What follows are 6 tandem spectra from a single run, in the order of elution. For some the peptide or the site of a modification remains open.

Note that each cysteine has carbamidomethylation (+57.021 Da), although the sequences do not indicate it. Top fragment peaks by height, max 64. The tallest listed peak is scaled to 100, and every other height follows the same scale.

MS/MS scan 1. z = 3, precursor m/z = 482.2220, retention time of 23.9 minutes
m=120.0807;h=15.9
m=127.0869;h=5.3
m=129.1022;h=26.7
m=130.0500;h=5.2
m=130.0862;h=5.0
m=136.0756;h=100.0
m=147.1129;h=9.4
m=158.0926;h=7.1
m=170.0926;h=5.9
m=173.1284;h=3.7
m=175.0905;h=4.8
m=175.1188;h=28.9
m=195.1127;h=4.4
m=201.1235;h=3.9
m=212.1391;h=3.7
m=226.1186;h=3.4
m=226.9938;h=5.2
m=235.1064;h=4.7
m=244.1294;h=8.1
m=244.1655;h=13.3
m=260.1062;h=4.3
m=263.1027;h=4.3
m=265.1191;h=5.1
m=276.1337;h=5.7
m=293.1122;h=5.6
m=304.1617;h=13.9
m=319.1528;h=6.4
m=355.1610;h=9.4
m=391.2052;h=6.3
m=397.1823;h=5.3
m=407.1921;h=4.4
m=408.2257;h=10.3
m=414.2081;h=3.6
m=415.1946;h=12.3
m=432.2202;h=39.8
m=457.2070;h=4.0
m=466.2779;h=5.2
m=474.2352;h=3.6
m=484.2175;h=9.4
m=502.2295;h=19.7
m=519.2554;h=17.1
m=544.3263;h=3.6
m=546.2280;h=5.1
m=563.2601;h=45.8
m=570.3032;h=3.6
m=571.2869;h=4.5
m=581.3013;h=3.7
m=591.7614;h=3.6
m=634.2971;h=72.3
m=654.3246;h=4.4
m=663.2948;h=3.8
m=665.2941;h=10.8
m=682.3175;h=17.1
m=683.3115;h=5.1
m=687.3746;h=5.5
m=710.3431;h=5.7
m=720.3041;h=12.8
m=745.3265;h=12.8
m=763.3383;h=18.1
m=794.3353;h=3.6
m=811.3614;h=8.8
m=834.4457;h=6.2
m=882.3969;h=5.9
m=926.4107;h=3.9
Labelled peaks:
| m/z | ion |
|---|---|
| 120.0807 | imm. F |
| 136.0756 | imm. Y |
| 158.0926 | y1-NH3 |
| 175.1188 | y1 |
| 226.1186 | b2-H2O |
| 235.1064 | internal-DF-CO |
| 244.1294 | b2 |
| 260.1062 | internal-MQ |
| 263.1027 | internal-DF |
| 265.1191 | internal-YE-CO |
| 276.1337 | internal-FQ |
| 293.1122 | internal-YE |
| 304.1617 | y2 |
| 397.1823 | b6-H2O++ |
| 414.2081 | y3-H2O |
| 415.1946 | y3-NH3 |
| 432.2202 | y3 |
| 502.2295 | b4-NH3 |
| 519.2554 | b4 |
| 546.2280 | y4-NH3 |
| 563.2601 | y4 |
| 634.2971 | y5 |
| 654.3246 | a5 |
| 665.2941 | b5-NH3 |
| 682.3175 | b5 |
| 745.3265 | y6-H2O |
| 763.3383 | y6 |
| 794.3353 | b6-NH3 |
| 811.3614 | b6 |
| 882.3969 | b7 |
| 926.4107 | y7 |
Likeliest peptide: KDFQYEAMQER
Confidence: high, 99%
Mods: none
Explained intensity: 71%

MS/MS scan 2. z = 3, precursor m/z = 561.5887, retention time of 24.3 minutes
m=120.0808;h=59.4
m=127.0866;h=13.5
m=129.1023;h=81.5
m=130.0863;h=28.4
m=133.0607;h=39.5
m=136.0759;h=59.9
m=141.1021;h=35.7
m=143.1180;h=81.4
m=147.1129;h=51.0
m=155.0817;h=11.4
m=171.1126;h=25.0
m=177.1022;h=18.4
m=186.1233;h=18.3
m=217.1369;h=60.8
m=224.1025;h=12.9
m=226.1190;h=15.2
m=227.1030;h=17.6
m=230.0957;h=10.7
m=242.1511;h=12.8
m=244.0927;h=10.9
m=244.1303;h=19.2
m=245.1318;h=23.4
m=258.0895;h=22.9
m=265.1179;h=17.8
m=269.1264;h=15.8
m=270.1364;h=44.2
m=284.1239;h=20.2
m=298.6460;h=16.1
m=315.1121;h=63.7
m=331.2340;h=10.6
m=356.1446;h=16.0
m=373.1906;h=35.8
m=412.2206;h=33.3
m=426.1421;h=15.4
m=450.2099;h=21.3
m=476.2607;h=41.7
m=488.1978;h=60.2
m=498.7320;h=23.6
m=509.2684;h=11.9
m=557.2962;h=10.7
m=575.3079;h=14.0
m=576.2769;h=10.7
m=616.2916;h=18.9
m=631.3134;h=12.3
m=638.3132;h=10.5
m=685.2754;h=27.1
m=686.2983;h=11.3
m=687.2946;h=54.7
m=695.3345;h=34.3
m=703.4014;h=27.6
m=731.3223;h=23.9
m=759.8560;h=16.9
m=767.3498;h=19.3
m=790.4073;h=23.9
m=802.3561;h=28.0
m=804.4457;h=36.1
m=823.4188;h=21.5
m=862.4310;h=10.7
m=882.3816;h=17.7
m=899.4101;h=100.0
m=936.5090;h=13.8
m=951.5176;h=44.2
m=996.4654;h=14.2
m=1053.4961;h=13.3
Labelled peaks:
| m/z | ion |
|---|---|
| 133.0607 | y1 |
| 217.1369 | a2 |
| 244.0927 | y2-H2O |
| 245.1318 | b2 |
| 284.1239 | internal-PAD |
| 315.1121 | internal-PCG |
| 356.1446 | internal-PEE |
| 373.1906 | b3 |
| 412.2206 | internal-PADK |
| 450.2099 | y8++ |
| 488.1978 | y4 |
| 498.7320 | y9++ |
| 509.2684 | internal-PPADK |
| 616.2916 | y5 |
| 638.3132 | internal-PADKPE |
| 687.2946 | b6 |
| 731.3223 | y6 |
| 802.3561 | y7 |
| 882.3816 | y8-NH3 |
| 899.4101 | y8 |
| 996.4654 | y9 |
| 1053.4961 | y10 |
Likeliest peptide: MLQPCGPPADKPEEN
Confidence: high, 99%
Mods: only the fixed ones
Explained intensity: 39%
Further peaks fit a co-eluting peptide: GIFTKEDALK [z=2] - y1 147.1129, b2 171.1126, y3 331.2340, y6 703.4014, y7 804.4457, b8 862.4310, y8 951.5176

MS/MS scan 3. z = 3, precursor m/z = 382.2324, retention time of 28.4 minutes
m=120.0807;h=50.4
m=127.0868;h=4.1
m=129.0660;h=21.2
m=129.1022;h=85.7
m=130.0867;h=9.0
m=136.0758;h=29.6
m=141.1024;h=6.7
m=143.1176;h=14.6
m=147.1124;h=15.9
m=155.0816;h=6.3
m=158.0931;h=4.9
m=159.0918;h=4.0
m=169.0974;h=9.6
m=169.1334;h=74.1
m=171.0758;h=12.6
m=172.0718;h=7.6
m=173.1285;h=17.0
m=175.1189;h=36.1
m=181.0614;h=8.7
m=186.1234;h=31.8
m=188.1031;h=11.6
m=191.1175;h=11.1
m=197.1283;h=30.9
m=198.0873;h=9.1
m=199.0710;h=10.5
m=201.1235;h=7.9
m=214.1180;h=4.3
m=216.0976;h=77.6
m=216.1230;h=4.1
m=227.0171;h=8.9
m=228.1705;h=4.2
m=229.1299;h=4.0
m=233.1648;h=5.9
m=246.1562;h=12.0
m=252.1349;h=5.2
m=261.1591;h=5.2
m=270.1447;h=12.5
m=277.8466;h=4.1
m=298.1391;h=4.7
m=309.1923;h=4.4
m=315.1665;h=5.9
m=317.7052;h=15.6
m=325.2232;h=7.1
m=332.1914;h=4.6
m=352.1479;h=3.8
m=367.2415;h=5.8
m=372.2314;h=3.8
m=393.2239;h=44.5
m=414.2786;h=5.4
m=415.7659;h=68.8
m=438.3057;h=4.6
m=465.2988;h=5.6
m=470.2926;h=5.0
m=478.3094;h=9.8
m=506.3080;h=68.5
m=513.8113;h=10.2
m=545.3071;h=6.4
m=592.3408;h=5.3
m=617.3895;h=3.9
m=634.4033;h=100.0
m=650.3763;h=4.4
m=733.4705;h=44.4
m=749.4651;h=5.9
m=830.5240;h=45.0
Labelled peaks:
| m/z | ion |
|---|---|
| 120.0807 | imm. F |
| 158.0931 | y1-NH3 |
| 169.1334 | internal-VP-CO |
| 175.1189 | y1 |
| 186.1234 | internal-NV-CO |
| 188.1031 | a2 |
| 197.1283 | internal-VP |
| 198.0873 | b2-H2O |
| 199.0710 | b2-NH3 |
| 214.1180 | internal-NV |
| 216.0976 | b2 |
| 228.1705 | internal-VK |
| 229.1299 | y2-NH3 |
| 233.1648 | internal-LF-CO |
| 246.1562 | y2 |
| 261.1591 | internal-LF |
| 298.1391 | b3-NH3 |
| 309.1923 | y5-NH3++ |
| 315.1665 | b3 |
| 317.7052 | y5++ |
| 325.2232 | internal-PVK |
| 367.2415 | y6++ |
| 393.2239 | y3 |
| 415.7659 | y7++ |
| 438.3057 | internal-PVKL |
| 465.2988 | y8++ |
| 506.3080 | y4 |
| 513.8113 | y9-NH3++ |
| 634.4033 | y5 |
| 733.4705 | y6 |
| 830.5240 | y7 |
Likeliest peptide: TNVPVKLFAR
Confidence: high, 99%
Mods: none
Explained intensity: 69%

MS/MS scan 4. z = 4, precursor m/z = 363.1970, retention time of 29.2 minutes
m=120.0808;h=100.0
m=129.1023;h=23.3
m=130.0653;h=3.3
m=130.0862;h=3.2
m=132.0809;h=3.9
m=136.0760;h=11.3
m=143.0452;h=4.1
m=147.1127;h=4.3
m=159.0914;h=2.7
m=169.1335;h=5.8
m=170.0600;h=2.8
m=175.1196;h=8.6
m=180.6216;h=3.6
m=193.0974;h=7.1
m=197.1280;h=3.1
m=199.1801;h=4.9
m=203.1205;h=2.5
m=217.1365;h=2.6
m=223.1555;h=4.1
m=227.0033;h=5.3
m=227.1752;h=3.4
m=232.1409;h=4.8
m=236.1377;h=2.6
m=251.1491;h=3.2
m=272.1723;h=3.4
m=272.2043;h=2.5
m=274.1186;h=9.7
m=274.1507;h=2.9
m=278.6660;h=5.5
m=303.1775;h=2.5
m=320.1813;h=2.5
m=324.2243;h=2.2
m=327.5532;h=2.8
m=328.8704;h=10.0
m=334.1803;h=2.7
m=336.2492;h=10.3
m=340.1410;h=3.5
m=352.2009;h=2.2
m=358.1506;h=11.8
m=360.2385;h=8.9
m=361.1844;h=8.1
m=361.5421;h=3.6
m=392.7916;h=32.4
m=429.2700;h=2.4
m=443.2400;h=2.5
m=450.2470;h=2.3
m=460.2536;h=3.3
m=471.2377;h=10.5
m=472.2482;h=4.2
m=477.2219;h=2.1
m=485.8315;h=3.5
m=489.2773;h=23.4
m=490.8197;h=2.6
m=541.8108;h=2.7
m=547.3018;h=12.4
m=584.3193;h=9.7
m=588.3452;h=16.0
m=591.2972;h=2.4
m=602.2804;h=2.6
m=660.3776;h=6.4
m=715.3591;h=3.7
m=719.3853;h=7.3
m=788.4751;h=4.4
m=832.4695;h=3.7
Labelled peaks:
| m/z | ion |
|---|---|
| 120.0808 | imm. F |
| 129.1023 | y1-H2O |
| 130.0862 | y1-NH3 |
| 136.0760 | imm. Y |
| 147.1127 | y1 |
| 180.6216 | y3++ |
| 199.1801 | internal-II-CO |
| 223.1555 | internal-HI-CO |
| 227.1752 | internal-II |
| 236.1377 | y4-H2O++ |
| 251.1491 | internal-HI |
| 358.1506 | internal-GYH |
| 360.2385 | y3 |
| 361.5421 | y9+++ |
| 471.2377 | internal-GYHI |
| 472.2482 | y4-NH3 |
| 489.2773 | y4 |
| 541.8108 | y9++ |
| 588.3452 | y5 |
| 719.3853 | y6 |
| 832.4695 | y7 |
Likeliest peptide: FGYHIIMVEGRK
Confidence: high, 99%
Mods: none
Explained intensity: 54%

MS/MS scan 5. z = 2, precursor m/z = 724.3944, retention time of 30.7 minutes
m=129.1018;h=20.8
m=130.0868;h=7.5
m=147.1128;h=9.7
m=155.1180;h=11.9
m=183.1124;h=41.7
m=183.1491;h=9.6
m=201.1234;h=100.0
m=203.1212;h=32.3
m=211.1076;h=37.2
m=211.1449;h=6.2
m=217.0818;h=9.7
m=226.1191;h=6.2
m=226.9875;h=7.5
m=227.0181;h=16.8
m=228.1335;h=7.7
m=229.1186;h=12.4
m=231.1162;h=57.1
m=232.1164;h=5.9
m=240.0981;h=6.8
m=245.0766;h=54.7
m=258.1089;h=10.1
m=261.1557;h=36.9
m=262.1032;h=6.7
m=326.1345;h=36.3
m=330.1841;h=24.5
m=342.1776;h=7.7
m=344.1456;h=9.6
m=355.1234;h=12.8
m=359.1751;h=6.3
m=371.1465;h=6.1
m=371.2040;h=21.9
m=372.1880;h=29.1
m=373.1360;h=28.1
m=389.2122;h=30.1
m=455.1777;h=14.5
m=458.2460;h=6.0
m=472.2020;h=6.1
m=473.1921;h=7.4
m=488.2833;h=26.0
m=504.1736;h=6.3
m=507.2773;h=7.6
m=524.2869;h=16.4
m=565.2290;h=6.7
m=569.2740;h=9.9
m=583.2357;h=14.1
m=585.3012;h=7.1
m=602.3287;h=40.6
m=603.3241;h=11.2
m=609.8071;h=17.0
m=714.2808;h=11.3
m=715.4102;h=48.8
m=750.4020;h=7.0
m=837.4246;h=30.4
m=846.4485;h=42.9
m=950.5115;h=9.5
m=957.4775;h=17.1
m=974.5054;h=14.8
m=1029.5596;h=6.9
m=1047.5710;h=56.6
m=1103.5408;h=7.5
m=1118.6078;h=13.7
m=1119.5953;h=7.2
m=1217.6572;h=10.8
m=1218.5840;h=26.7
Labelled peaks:
| m/z | ion |
|---|---|
| 129.1018 | y1-H2O |
| 130.0868 | y1-NH3 |
| 147.1128 | y1 |
| 203.1212 | a2 |
| 231.1162 | b2 |
| 330.1841 | b3 |
| 507.2773 | y5 |
| 524.2869 | y11++ |
| 750.4020 | y8 |
| 837.4246 | y9 |
| 950.5115 | y10 |
| 1029.5596 | y11-H2O |
| 1047.5710 | y11 |
| 1118.6078 | y12 |
| 1217.6572 | y13 |
Likeliest peptide: VMVAPISGSVTTGTK
Confidence: high, 99%
Mods: none
Explained intensity: 25%
Further peaks fit a co-eluting peptide: EVDEQMLNVQNK [z=2] - b2 229.1186, y2 261.1557, b3 344.1456, y3 389.2122, y4 488.2833, y5 602.3287, y6 715.4102, y7 846.4485, y8 974.5054, y10 1218.5840

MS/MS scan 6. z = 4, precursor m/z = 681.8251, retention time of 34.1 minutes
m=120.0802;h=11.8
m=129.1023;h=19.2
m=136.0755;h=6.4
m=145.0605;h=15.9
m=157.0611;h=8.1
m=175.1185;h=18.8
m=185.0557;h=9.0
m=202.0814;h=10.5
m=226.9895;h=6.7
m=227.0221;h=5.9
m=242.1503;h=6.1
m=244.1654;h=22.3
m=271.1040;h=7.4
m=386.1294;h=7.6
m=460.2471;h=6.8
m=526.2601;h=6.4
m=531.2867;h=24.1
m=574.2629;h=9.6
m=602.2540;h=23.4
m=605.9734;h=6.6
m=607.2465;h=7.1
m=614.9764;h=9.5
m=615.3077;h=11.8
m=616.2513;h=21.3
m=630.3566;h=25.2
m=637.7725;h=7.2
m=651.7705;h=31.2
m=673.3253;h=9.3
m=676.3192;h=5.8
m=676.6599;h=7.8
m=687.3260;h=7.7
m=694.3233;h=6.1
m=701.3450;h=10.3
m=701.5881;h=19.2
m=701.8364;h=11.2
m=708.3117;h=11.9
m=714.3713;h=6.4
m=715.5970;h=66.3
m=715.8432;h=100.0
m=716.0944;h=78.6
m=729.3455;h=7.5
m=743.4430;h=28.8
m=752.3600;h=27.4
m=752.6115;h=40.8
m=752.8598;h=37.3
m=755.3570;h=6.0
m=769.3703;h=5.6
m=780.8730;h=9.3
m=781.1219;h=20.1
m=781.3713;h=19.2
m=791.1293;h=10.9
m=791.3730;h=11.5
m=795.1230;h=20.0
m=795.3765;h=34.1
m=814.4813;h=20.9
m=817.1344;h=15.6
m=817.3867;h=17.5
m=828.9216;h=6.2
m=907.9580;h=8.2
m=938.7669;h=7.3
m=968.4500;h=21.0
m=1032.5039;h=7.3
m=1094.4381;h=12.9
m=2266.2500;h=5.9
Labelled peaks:
| m/z | ion |
|---|---|
| 129.1023 | y1-H2O |
| 136.0755 | imm. Y |
| 185.0557 | b2-NH3 |
| 202.0814 | b2 |
| 244.1654 | y2 |
| 271.1040 | b3-H2O |
| 574.2629 | y5-NH3 |
| 616.2513 | y11-NH3++ |
| 752.3600 | y13++ |
| 752.8598 | y13++ M+1 |
| 968.4500 | y17++ |
| 1032.5039 | y18++ |
Likeliest peptide: SNSMLQKPTAYVRPMDGQESMEPK
Confidence: low, 60%

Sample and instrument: Taxonomy: Homo sapiens. The protease here was trypsin. Setup: Orbitrap Exploris 480, HCD.